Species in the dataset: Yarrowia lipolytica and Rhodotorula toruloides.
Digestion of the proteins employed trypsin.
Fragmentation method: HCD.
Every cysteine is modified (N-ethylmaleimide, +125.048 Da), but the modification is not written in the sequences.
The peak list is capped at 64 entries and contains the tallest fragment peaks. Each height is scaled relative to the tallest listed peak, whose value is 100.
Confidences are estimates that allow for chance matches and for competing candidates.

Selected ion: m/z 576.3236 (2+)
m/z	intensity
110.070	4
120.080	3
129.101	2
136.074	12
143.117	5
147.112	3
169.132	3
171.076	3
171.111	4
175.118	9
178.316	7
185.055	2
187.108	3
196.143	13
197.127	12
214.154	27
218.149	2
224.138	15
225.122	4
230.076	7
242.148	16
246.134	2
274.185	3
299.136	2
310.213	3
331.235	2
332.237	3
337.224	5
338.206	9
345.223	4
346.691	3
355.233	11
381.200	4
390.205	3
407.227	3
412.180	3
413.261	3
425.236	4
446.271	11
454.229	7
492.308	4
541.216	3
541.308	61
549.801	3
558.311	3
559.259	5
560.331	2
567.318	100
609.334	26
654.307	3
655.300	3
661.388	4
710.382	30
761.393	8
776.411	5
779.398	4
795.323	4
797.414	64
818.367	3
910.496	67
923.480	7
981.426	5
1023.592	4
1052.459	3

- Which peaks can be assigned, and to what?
  y1 +R 175.118; y2 +V 274.185; y3 +A 345.223; y4 +T 446.271; y5 +Y 609.334; y6 +T 710.382; y7 +S 797.414; y8 +L 910.496; b2 +QL 242.148; b3 +L 355.233; y6-H2O²⁺ 346.691; y7-H2O 779.398; y7-H2O²⁺ 390.205; b2-H2O 224.138; b2-NH3 225.122; b3-H2O 337.224; b3-NH3 338.206; b4-NH3 425.236; a2 214.154; prec-H2O²⁺ 567.318; internal AV-CO 143.117; internal AV 171.111; Imm-Y 136.074

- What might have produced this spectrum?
  QLLSTYTAVR (confident, 99%)

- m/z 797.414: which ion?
  That peak, m/z 797.414, is y7: the last 7 residues (STYTAVR), charge 1+.